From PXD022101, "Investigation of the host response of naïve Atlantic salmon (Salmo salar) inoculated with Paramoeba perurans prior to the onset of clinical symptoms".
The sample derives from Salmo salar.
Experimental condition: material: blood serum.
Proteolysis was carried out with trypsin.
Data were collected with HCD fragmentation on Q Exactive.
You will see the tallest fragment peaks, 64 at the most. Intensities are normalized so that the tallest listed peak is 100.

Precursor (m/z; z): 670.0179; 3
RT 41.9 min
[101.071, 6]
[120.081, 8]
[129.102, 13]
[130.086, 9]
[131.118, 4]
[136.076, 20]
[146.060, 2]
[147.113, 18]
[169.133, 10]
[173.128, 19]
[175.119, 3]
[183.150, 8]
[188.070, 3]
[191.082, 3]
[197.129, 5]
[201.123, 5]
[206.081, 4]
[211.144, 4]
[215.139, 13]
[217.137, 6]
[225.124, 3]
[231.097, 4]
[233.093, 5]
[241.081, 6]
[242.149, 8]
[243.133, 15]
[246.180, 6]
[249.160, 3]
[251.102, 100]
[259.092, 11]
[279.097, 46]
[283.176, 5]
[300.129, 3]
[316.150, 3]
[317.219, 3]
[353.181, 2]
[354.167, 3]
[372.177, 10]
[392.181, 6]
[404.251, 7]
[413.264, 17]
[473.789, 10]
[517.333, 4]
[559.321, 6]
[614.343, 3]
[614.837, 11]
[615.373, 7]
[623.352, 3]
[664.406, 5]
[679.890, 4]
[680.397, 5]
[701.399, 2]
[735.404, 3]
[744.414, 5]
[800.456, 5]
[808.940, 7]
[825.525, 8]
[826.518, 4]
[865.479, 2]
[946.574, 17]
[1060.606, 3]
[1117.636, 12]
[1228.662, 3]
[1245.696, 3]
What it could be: {"DYIEELQGNPK(+57.02)FLSAVK": 0.75}
Observed mass: 2007.032 Da
Assignments: [(251.102, "a2"), (279.097, "b2"), (136.076, "imm. Y"), (173.128, "int LS-28"), (147.113, "y1"), (946.574, "y8"), (243.133, "int IE"), (215.139, "int IE-28"), (129.102, "y1-18"), (1117.636, "y10"), (259.092, "int EE"), (614.837, "y11-17^2"), (372.177, "int IEE"), (473.789, "y8^2"), (130.086, "y1-17"), (120.081, "imm. F"), (242.149, "int LQ"), (808.940, "y14^2"), (404.251, "y4"), (246.180, "y2"), (559.321, "y10^2"), (392.181, "b3"), (101.071, "imm. Q"), (241.081, "int EE-18"), (680.397, "y12^2 iso1"), (664.406, "y6"), (744.414, "y13^2"), (201.123, "int LS"), (283.176, "int PK(+57.02)"), (679.890, "y12^2"), (231.097, "int EE-28"), (517.333, "y5"), (614.343, "y11-18^2"), (300.129, "int QGN"), (354.167, "int IEE-18"), (623.352, "y11^2"), (317.219, "y3"), (735.404, "y13-18^2"), (1228.662, "y11-17"), (225.124, "int IE-18"), (1245.696, "y11"), (1060.606, "y9"), (865.479, "y15^2"), (701.399, "int PK(+57.02)FLSA")]